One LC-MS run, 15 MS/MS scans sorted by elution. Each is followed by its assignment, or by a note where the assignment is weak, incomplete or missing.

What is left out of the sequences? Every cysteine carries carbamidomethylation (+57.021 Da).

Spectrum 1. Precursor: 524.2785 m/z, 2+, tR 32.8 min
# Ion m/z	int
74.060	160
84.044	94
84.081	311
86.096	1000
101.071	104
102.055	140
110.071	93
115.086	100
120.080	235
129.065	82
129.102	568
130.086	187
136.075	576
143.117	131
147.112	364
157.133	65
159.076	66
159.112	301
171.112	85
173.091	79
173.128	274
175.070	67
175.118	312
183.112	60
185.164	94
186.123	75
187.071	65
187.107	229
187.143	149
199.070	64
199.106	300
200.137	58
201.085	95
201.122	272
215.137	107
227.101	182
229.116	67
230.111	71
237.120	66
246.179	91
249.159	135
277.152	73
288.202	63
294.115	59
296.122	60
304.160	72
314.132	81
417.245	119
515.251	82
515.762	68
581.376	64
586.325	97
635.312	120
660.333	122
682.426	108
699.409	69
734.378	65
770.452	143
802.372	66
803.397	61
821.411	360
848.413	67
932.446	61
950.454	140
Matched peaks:
| m/z | ion |
|---|---|
| 147.112 | y1 +K |
| 246.179 | y2 +V |
| 581.376 | y5 +HVV |
| 682.426 | y6 +T |
| 802.372 | b7 |
| 129.102 | y1-H2O |
| 130.086 | y1-NH3 |
| 175.070 | a2 |
| 515.762 | prec-NH3^2+ |
| 74.060 | Imm-T |
| 84.081 | Imm-K-NH3 |
| 110.071 | Imm-H |
| 136.075 | Imm-Y |
Proposed sequence: N(deam)SYTHVVVK
Chance of being right: 0.60
Other contenders: anything else (confidence 0.40)
Precursor neutral mass: 1046.542 Da

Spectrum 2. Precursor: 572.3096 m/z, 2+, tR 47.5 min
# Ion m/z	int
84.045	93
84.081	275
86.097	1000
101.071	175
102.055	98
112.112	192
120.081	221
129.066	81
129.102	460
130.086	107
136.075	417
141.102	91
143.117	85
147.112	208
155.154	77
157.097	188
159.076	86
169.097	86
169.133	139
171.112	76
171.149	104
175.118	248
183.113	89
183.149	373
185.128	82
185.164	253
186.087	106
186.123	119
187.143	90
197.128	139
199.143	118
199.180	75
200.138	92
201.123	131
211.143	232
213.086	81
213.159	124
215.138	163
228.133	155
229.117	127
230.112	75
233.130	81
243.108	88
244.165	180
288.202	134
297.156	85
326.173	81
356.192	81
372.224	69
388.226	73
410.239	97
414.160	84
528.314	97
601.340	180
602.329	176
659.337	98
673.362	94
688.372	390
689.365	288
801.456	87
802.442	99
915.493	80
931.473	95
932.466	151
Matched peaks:
| m/z | ion |
|---|---|
| 175.118 | y1 +R |
| 601.340 | y6 |
| 688.372 | y7 +S |
| 801.456 | y8 +L |
| 157.097 | b2 +VG |
| 228.133 | b3 +A |
| 129.102 | a2 |
| 200.138 | a3 |
| 86.097 | Imm-L/I |
Proposed sequence: VGAN(deam)LSGAIANR
Chance of being right: 0.60
Other contenders: anything else (confidence 0.40)
Precursor neutral mass: 1142.605 Da

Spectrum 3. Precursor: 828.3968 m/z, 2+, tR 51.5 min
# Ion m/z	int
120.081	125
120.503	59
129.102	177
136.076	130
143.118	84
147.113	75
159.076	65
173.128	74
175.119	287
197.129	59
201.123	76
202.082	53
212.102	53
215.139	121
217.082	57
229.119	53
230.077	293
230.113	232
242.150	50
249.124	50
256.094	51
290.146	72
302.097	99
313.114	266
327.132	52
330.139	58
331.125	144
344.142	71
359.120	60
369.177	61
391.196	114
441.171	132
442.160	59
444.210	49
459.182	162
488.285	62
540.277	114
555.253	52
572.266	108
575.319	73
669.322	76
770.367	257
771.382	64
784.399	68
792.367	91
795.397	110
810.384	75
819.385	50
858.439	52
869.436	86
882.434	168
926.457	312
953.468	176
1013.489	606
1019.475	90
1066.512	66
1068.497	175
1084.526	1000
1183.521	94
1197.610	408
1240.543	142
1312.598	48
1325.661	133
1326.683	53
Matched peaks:
| m/z | ion |
|---|---|
| 175.119 | y1 +R |
| 540.277 | y4 +TTY |
| 669.322 | y5 +E |
| 770.367 | y6 +T |
| 869.436 | y7 +V |
| 926.457 | y8 +G |
| 1013.489 | y9 +S |
| 1084.526 | y10 +A |
| 1197.610 | y11 +I |
| 1325.661 | y12 +Q |
| 230.077 | b2 +N(deam)N |
| 331.125 | b3 +T |
| 459.182 | b4 +Q |
| 572.266 | b5 +I |
| 1066.512 | y10-H2O |
| 313.114 | b3-H2O |
| 441.171 | b4-H2O |
| 442.160 | b4-NH3 |
| 202.082 | a2 |
| 819.385 | prec-H2O^2+ |
| 159.076 | internal AS |
| 173.128 | internal VT-CO |
| 201.123 | internal VT |
| 212.102 | internal TQ-H2O |
| 230.113 | internal TQ |
| 242.150 | internal QI |
| 136.076 | Imm-Y |
Proposed sequence: N(deam)NTQIASGVTETTYR
Chance of being right: 0.65
Other contenders: NN(deam)TQIASGVTETTYR (confidence 0.30)
Precursor neutral mass: 1654.779 Da

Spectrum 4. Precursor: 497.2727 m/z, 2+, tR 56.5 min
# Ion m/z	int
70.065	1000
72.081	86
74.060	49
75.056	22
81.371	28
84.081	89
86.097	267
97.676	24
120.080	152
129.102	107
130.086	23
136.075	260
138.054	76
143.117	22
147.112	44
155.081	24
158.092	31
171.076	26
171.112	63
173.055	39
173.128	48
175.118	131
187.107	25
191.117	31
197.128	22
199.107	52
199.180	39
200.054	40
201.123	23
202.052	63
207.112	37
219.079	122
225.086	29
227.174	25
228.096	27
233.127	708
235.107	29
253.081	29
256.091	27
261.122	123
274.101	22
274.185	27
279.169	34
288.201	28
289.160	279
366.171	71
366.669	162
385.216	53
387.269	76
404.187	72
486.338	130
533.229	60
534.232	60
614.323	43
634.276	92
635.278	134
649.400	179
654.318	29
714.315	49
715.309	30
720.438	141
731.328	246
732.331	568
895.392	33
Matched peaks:
| m/z | ion |
|---|---|
| 175.118 | y1 +R |
| 274.185 | y2 +V |
| 387.269 | y3 +L |
| 486.338 | y4 +V |
| 649.400 | y5 +Y |
| 720.438 | y6 +A |
| 173.055 | b2 +GN(deam) |
| 274.101 | b3 +T |
| 158.092 | y1-NH3 |
| 256.091 | b3-H2O |
| 72.081 | Imm-V |
| 74.060 | Imm-T |
| 86.097 | Imm-L/I |
| 136.075 | Imm-Y |
Proposed sequence: GN(deam)TAYVLVR
Chance of being right: 0.99
Intensity explained: 22%
Backbone bonds with an ion: 7 of 8
Precursor neutral mass: 992.531 Da
Order not shown by the fragments: G1-N2

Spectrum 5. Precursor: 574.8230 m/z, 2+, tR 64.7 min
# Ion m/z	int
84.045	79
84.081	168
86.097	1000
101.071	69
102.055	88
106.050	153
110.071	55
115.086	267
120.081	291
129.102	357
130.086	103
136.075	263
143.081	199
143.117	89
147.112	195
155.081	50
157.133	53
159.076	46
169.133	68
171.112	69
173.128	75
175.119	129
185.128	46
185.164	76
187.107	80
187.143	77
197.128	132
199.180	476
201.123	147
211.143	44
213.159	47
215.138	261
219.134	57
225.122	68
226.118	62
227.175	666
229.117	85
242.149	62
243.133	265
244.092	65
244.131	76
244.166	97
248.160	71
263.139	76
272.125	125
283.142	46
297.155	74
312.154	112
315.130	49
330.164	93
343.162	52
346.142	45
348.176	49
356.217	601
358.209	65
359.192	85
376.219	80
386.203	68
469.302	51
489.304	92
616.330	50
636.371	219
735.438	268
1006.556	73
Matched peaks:
| m/z | ion |
|---|---|
| 147.112 | y1 +K |
| 248.160 | y2 +T |
| 376.219 | y3 +Q |
| 489.304 | y4 +I |
| 636.371 | y5 +F |
| 735.438 | y6 +V |
| 1006.556 | y9 +N(deam)GV |
| 143.081 | b2 +AA |
| 315.130 | b4 +N(deam)G |
| 129.102 | y1-H2O |
| 130.086 | y1-NH3 |
| 358.209 | y3-H2O |
| 359.192 | y3-NH3 |
| 115.086 | a2 |
| 244.092 | internal AN(deam)G |
| 272.125 | internal N(deam)GV |
| 343.162 | internal AN(deam)GV |
| 84.045 | Imm-Q-NH3 |
| 84.081 | Imm-K-NH3 |
| 86.097 | Imm-L/I |
| 101.071 | Imm-Q |
| 120.081 | Imm-F |
Proposed sequence: AAN(deam)GVVFIQTK
Chance of being right: 0.90
Intensity explained: 43%
Backbone bonds with an ion: 8 of 10
Precursor neutral mass: 1147.631 Da
Order not shown by the fragments: N3-G4

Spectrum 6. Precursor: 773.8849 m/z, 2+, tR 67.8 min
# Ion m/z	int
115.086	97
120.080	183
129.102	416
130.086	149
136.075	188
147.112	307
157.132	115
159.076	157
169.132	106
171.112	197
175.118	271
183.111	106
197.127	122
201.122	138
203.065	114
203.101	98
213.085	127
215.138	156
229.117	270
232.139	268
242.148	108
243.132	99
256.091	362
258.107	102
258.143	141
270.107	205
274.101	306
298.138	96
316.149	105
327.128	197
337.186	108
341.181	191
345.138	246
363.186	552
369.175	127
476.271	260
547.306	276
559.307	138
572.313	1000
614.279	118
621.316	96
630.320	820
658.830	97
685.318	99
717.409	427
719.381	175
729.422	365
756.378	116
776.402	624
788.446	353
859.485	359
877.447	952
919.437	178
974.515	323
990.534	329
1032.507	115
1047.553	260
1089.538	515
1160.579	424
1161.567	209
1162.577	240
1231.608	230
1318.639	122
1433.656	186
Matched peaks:
| m/z | ion |
|---|---|
| 147.112 | y1 +K |
| 919.437 | y9 |
| 1160.579 | y11 +LQ |
| 1231.608 | y12 +A |
| 1318.639 | y13 +S |
| 229.117 | b2 +VE |
| 316.149 | b3 +S |
| 129.102 | y1-H2O |
| 130.086 | y1-NH3 |
| 258.143 | y2-H2O |
| 298.138 | b3-H2O |
| 369.175 | b4-H2O |
| 201.122 | a2 |
Proposed sequence: VESALQTGDTPTAEK
Chance of being right: 0.90
Intensity explained: 17%
Backbone bonds with an ion: 5 of 14
Precursor neutral mass: 1545.755 Da
Specificity: one end was not made by the enzyme
Order not shown by the fragments: V1-E2, L5-Q6, T7-E14

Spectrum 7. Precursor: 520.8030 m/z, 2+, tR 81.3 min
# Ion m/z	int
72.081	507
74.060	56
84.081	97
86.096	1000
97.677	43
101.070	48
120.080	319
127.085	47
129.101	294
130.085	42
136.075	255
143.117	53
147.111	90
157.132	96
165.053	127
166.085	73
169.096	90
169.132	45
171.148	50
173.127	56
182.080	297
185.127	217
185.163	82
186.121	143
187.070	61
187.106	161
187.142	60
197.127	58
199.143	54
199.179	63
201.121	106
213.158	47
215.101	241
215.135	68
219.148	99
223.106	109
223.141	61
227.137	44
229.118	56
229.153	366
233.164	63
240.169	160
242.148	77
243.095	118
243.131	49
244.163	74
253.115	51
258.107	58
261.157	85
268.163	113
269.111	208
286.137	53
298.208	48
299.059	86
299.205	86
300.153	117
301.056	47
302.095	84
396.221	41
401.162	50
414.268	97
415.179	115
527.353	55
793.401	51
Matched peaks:
| m/z | ion |
|---|---|
| 229.153 | y2 +PL |
| 414.268 | y4 +GK |
| 527.353 | y5 +I |
| 215.101 | b2 +VD |
| 286.137 | b3 +A |
| 401.162 | b4 +D |
| 187.106 | a2 |
| 299.205 | internal IGK |
| 300.153 | internal ADL |
| 302.095 | internal DAD |
| 415.179 | internal DADL |
| 72.081 | Imm-V |
| 84.081 | Imm-K-NH3 |
| 86.096 | Imm-L/I |
Proposed sequence: VDADLIGKPL
Chance of being right: 0.85
Other contenders: anything else (confidence 0.15)
Intensity explained: 39%
Backbone bonds with an ion: 6 of 9
Precursor neutral mass: 1039.591 Da
Specificity: one end was not made by the enzyme
Order not shown by the fragments: V1-D2, G7-K8, P9-L10

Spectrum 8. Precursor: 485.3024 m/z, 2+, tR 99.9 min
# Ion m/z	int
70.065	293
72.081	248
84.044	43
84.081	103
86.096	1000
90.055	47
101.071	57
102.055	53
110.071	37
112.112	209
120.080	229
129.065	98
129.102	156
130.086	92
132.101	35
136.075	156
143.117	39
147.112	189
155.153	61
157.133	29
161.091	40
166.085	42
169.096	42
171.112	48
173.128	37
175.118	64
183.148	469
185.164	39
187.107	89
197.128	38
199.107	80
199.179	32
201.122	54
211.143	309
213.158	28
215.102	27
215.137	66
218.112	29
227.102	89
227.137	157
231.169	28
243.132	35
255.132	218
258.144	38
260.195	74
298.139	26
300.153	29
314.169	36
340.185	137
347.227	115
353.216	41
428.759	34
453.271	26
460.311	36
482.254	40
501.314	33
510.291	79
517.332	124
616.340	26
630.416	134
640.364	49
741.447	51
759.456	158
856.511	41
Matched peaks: nothing assigned
Proposed sequence: not identified
Precursor neutral mass: 968.590 Da

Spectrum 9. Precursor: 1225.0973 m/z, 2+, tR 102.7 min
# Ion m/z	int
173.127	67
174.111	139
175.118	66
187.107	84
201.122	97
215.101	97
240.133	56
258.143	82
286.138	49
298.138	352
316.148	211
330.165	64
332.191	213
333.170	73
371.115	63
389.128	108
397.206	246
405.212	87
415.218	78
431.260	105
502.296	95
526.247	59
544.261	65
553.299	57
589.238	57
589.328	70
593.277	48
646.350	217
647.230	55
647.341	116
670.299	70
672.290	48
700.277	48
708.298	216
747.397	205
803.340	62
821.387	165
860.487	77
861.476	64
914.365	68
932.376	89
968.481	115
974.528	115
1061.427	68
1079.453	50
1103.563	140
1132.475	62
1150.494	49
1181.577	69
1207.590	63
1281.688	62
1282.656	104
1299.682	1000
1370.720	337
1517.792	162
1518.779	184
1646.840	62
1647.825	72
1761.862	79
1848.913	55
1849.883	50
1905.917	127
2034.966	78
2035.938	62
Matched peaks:
| m/z | ion |
|---|---|
| 332.191 | y3 +GQK |
| 431.260 | y4 +V |
| 502.296 | y5 +A |
| 589.328 | y6 +S |
| 646.350 | y7 +G |
| 747.397 | y8 +T |
| 860.487 | y9 +L |
| 974.528 | y10 +N |
| 1103.563 | y11 +Q(deam) |
| 1299.682 | y13 +PV |
| 1370.720 | y14 +A |
| 1517.792 | y15 +F |
| 1646.840 | y16 +E |
| 1761.862 | y17 +N(deam) |
| 1848.913 | y18 +S |
| 1905.917 | y19 +G |
| 2034.966 | y20 +E |
| 215.101 | b2 +DV |
| 316.148 | b3 +T |
| 415.218 | b4 +V |
| 544.261 | b5 +E |
| 803.340 | b8 +GSN(deam) |
| 932.376 | b9 +E |
| 1079.453 | b10 +F |
| 1150.494 | b11 +A |
| 258.143 | y2-NH3 |
| 1281.688 | y13-H2O |
| 1282.656 | y13-NH3 |
| 298.138 | b3-H2O |
| 397.206 | b4-H2O |
| 526.247 | b5-H2O |
| 670.299 | b7-H2O |
| 914.365 | b9-H2O |
| 1061.427 | b10-H2O |
| 1132.475 | b11-H2O |
| 187.107 | a2 |
| 173.127 | internal VT-CO |
| 201.122 | internal VT |
| 286.138 | internal VEG |
| 330.165 | internal TVE |
| 389.128 | internal EGSN(deam) |
| 553.299 | internal PVQ(deam)NL |
Proposed sequence: DVTVEGSN(deam)EFAPVQ(deam)NLTGSAVGQK
Chance of being right: 0.85
Other contenders: DVTVEGSN(deam)EFAPVQN(deam)LTGSAVGQK (confidence 0.05)
Intensity explained: 74%
Backbone bonds with an ion: 19 of 23
Precursor neutral mass: 2448.180 Da
Order not shown by the fragments: D1-V2, P12-V13, G22-K24

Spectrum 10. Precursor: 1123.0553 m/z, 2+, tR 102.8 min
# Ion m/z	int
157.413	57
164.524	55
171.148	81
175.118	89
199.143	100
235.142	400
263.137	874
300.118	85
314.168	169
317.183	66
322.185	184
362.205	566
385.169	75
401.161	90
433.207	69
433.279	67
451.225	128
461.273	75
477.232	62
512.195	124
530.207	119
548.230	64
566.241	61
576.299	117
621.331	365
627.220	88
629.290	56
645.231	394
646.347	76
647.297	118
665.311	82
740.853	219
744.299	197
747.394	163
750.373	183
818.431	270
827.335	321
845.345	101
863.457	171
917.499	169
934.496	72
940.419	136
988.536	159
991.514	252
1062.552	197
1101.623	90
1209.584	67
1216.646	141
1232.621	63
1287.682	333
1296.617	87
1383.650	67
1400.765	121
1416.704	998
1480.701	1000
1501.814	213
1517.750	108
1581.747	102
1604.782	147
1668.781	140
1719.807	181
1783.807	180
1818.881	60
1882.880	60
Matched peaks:
| m/z | ion |
|---|---|
| 646.347 | y6 |
| 747.394 | y7 +T |
| 818.431 | y8 +A |
| 917.499 | y9 +V |
| 988.536 | y10 +A |
| 1101.623 | y11 +L |
| 1216.646 | y12 +D |
| 1287.682 | y13 +A |
| 1400.765 | y14 +I |
| 1501.814 | y15 +T |
| 300.118 | b3 +(+26)-SGE |
| 401.161 | b4 +T |
| 530.207 | b5 +E |
| 645.231 | b6 +D |
| 744.299 | b7 +V |
| 845.345 | b8 +T |
| 512.195 | b5-H2O |
| 627.220 | b6-H2O |
| 827.335 | b8-H2O |
| 940.419 | b9-H2O |
| 1480.701 | b15-H2O |
| 1581.747 | b16-H2O |
| 1783.807 | b18-NH3 |
Proposed sequence: (+26)-SGETEDVTIADLAVATNSGQIK
Chance of being right: 0.80
Other contenders: anything else (confidence 0.20)
Precursor neutral mass: 2244.096 Da

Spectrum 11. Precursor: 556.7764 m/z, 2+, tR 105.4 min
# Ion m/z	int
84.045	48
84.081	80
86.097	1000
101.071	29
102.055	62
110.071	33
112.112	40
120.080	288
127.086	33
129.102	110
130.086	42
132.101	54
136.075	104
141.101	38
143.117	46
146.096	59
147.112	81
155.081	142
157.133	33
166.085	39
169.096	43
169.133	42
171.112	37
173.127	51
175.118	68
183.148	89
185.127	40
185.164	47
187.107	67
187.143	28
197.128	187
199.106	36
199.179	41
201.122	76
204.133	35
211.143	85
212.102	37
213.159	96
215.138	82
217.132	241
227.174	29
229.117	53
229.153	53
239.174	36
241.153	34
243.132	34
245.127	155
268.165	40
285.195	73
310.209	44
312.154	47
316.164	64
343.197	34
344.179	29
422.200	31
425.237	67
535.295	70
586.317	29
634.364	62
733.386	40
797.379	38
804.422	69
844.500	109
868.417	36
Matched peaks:
| m/z | ion |
|---|---|
| 147.112 | y1 +K |
| 204.133 | y2 +G |
| 422.200 | y4 +AM(ox) |
| 797.379 | y7 +FDI |
| 868.417 | y8 +A |
| 245.127 | b2 +(+26)-FA |
| 316.164 | b3 +A |
| 129.102 | y1-H2O |
| 130.086 | y1-NH3 |
| 187.107 | y2-NH3 |
| 586.317 | y6-CH4SO |
| 733.386 | y7-CH4SO |
| 804.422 | y8-CH4SO |
| 146.096 | a1 |
| 217.132 | a2 |
| 157.133 | internal IA-CO |
| 185.127 | internal IA |
| 201.122 | internal DI-CO |
| 229.117 | internal DI |
| 84.081 | Imm-K-NH3 |
| 86.097 | Imm-L/I |
| 120.080 | Imm-F |
Proposed sequence: (+26)-FAAFDIAM(ox)GK
Chance of being right: 0.70
Other contenders: anything else (confidence 0.30)
Precursor neutral mass: 1111.538 Da

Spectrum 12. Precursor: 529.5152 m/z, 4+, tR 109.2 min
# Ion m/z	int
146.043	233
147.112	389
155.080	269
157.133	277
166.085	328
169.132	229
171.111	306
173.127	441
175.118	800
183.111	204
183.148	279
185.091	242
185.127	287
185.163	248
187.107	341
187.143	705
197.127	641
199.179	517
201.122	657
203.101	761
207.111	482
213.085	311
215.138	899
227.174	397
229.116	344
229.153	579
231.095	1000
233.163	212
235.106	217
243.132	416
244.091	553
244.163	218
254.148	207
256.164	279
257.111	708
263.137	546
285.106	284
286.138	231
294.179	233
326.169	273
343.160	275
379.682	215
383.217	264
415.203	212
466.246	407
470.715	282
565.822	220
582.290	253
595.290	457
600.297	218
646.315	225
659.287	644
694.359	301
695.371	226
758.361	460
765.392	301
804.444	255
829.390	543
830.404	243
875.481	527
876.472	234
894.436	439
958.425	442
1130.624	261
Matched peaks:
| m/z | ion |
|---|---|
| 175.118 | y1 +R |
| 383.217 | y3 +AH |
| 659.287 | y5 +EM(ox) |
| 758.361 | y6 +V |
| 379.682 | y6^2+ |
| 829.390 | y7 +A |
| 415.203 | y7^2+ |
| 958.425 | y8 +E |
| 830.404 | y15^2+ |
| 343.160 | b3 +VN(deam)Q |
| 600.297 | b6 +IGS |
| 257.111 | y4-NH3^2+ |
| 595.290 | y5-CH4SO |
| 694.359 | y6-CH4SO |
| 894.436 | y8-CH4SO |
| 470.715 | y8-H2O^2+ |
| 582.290 | b6-H2O |
| 695.371 | b7-H2O |
| 187.107 | a2 |
Proposed sequence: VN(deam)QIGSLTETLEAVEM(ox)AHR
Chance of being right: 0.85
Other contenders: VNQ(deam)IGSLTETLEAVEM(ox)AHR (confidence 0.10)
Intensity explained: 30%
Backbone bonds with an ion: 9 of 18
Precursor neutral mass: 2114.032 Da
Order not shown by the fragments: V1-Q3, G5-S6, L7-L11, E15-M16, A17-H18

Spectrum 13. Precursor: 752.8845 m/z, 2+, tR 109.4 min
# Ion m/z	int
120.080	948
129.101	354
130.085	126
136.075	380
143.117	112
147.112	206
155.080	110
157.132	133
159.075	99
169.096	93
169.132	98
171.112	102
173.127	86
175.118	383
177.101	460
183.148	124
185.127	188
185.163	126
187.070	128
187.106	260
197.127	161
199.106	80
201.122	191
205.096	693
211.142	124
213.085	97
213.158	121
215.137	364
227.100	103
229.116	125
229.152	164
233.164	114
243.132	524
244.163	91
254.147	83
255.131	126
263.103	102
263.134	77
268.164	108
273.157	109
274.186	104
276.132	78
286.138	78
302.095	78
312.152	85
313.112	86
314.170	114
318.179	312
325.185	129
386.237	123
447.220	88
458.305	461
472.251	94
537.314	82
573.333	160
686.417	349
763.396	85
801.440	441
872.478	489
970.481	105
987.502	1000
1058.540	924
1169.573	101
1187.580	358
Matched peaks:
| m/z | ion |
|---|---|
| 175.118 | y1 +R |
| 274.186 | y2 +V |
| 458.305 | y4 +AL |
| 573.333 | y5 +D |
| 686.417 | y6 +L |
| 801.440 | y7 +D |
| 872.478 | y8 +A |
| 987.502 | y9 +D |
| 1058.540 | y10 +A |
| 1187.580 | y11 +Q(deam) |
| 205.096 | b2 +GF |
| 318.179 | b3 +L |
| 447.220 | b4 +Q(deam) |
| 970.481 | y9-NH3 |
| 1169.573 | y11-H2O |
| 177.101 | a2 |
| 157.132 | internal AL-CO |
| 159.075 | internal AD-CO |
| 185.127 | internal AL |
| 185.163 | internal LV-CO |
| 187.070 | internal AD |
| 201.122 | internal DL-CO |
| 213.158 | internal LV |
| 215.137 | internal LQ(deam)-CO |
| 229.116 | internal DL |
| 243.132 | internal LQ(deam) |
| 302.095 | internal DAD |
| 314.170 | internal LQ(deam)A |
| 120.080 | Imm-F |
Proposed sequence: GFLQ(deam)ADADLDALVR
Chance of being right: 0.99
Intensity explained: 68%
Backbone bonds with an ion: 11 of 13
Precursor neutral mass: 1503.754 Da
Order not shown by the fragments: G1-F2, A11-L12

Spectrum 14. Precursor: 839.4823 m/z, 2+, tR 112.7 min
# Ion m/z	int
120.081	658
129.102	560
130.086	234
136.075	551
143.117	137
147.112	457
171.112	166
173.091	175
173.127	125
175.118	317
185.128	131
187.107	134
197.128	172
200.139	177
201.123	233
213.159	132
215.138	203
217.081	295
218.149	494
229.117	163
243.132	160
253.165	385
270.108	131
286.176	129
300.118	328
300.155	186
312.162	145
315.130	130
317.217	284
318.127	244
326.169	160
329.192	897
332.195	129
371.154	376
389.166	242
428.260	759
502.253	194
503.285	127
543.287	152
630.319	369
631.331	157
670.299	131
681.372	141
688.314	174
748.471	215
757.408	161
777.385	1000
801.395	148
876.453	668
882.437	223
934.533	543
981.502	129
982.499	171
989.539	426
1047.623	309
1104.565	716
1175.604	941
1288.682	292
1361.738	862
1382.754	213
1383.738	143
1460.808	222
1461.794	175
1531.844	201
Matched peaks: nothing assigned
Proposed sequence: unknown
Precursor neutral mass: 1676.950 Da

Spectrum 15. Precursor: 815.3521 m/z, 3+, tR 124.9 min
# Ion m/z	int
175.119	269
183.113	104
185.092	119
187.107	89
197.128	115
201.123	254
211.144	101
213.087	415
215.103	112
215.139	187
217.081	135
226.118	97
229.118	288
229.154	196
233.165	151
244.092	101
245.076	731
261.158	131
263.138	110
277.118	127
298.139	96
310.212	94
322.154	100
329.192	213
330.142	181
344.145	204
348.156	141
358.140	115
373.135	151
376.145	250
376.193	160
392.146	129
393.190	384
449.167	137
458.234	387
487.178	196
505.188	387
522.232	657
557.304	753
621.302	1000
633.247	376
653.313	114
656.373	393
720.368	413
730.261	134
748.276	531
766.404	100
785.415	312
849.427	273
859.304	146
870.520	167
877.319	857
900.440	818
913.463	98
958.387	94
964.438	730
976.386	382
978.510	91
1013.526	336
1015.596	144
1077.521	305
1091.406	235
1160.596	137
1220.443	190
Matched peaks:
| m/z | ion |
|---|---|
| 175.119 | y1 +R |
| 322.154 | y2 +M(ox) |
| 393.190 | y3 +A |
| 522.232 | y4 +E |
| 621.302 | y5 +V |
| 720.368 | y6 +V |
| 964.438 | y8 +DE |
| 1077.521 | y9 +L |
| 213.087 | b2 +(+26)-EG |
| 376.145 | b3 +Y |
| 505.188 | b4 +E |
| 633.247 | b5 +Q |
| 748.276 | b6 +D |
| 877.319 | b7 +E |
| 976.386 | b8 +V |
| 1091.406 | b9 +D |
| 1220.443 | b10 +E |
| 329.192 | y3-CH4SO |
| 458.234 | y4-CH4SO |
| 557.304 | y5-CH4SO |
| 656.373 | y6-CH4SO |
| 785.415 | y7-CH4SO |
| 900.440 | y8-CH4SO |
| 1013.526 | y9-CH4SO |
| 1160.596 | y10-CH4SO |
| 358.140 | b3-H2O |
| 487.178 | b4-H2O |
| 730.261 | b6-H2O |
| 859.304 | b7-H2O |
| 185.092 | a2 |
| 348.156 | a3 |
| 187.107 | internal VD-CO |
| 201.123 | internal EV-CO |
| 215.103 | internal VD |
| 217.081 | internal DE-CO |
| 229.118 | internal EV |
| 233.165 | internal FL-CO |
| 244.092 | internal QD |
| 245.076 | internal DE |
| 261.158 | internal FL |
| 277.118 | internal EF |
| 344.145 | internal DEV |
| 373.135 | internal EQD |
| 392.146 | internal DEF |
Proposed sequence: (+26)-EGYEQDEVDEFLDEVVEAM(ox)R
Chance of being right: 0.90
Intensity explained: 84%
Backbone bonds with an ion: 17 of 19
Precursor neutral mass: 2443.034 Da
Order not shown by the fragments: E1-G2, D13-E14

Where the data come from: enzyme=trypsin. Tandem mass spectra were obtained on Q Exactive Plus by means of HCD fragmentation.